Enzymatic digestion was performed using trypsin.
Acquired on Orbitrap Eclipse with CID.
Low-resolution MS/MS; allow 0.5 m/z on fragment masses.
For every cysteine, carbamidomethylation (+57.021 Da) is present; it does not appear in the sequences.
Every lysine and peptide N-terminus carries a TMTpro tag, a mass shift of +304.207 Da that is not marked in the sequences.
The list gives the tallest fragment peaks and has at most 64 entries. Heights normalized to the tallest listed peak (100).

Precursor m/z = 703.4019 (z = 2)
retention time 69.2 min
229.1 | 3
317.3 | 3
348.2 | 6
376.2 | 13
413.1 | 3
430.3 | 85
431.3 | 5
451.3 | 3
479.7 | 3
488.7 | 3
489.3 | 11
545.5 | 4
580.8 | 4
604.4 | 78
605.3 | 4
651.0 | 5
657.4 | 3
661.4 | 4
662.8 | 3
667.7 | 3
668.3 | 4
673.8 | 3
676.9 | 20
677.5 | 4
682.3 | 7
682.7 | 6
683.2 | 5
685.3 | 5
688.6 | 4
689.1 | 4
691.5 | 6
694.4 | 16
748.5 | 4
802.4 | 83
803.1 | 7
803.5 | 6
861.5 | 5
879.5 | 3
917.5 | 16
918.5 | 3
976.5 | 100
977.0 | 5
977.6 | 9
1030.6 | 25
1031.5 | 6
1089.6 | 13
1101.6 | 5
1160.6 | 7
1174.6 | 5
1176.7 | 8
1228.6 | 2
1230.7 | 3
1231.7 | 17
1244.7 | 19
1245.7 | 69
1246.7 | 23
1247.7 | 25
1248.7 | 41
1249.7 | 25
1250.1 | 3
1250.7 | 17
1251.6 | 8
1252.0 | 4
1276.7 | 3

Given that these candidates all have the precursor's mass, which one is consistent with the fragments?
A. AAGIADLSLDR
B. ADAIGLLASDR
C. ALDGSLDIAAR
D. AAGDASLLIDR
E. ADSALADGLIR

C, that is, ALDGSLDIAAR. The b and y ions that match come to 6 for A, 3 for B, 16 for C, 4 for D and 3 for E.

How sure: 0.99
Assigned peaks: 229.1 = y2-NH3; 317.3 = y3; 348.2 = a1; 376.2 = b1; 430.3 = y4; 431.3 = y4 isotope; 489.3 = b2; 604.4 = b3; 605.3 = b3 isotope; 661.4 = b4; 694.4 = p-H2O^2+; 748.5 = b5; 802.4 = y8; 861.5 = b6; 917.5 = y9; 918.5 = y9 isotope; 976.5 = b7; 1030.6 = y10; 1031.5 = y10 isotope; 1089.6 = b8; 1160.6 = b9; 1231.7 = b10